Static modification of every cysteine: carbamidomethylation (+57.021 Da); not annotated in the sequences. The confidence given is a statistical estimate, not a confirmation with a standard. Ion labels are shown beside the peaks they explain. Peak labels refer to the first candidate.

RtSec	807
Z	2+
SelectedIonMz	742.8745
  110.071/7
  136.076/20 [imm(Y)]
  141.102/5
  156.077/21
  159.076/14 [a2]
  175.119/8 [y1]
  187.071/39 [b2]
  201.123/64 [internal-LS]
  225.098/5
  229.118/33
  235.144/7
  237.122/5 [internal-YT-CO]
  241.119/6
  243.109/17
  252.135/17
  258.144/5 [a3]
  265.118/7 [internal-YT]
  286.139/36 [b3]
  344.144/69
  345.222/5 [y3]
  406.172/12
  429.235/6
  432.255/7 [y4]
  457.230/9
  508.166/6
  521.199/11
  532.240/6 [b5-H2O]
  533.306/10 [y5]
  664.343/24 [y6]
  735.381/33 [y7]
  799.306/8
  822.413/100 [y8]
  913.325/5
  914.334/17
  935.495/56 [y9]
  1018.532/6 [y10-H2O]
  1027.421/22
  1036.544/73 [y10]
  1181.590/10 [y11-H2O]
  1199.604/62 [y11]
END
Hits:
1) DAVYTLSAMTSGIR: high
Elemental formula: C63H105N17O22S; Precursor mass error: +0.2 ppm; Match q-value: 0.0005; Residues whose order the peaks leave open: D1-A2, G12-I13

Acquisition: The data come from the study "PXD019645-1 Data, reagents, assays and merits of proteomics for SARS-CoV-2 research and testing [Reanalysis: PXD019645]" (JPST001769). Protein digestion was performed with trypsin. Acquisition was done on Orbitrap Fusion Lumos.